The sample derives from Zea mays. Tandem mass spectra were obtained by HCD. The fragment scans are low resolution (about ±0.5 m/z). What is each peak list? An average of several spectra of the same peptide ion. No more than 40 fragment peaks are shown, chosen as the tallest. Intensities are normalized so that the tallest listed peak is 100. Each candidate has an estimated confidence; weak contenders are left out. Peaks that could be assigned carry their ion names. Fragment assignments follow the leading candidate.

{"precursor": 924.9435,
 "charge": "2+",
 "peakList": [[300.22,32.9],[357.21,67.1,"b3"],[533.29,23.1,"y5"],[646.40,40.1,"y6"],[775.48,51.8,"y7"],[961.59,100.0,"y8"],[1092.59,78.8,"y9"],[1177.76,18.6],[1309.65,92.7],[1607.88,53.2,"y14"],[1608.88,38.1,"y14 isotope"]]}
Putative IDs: {"LQDALSEMWELEAASR": 0.90}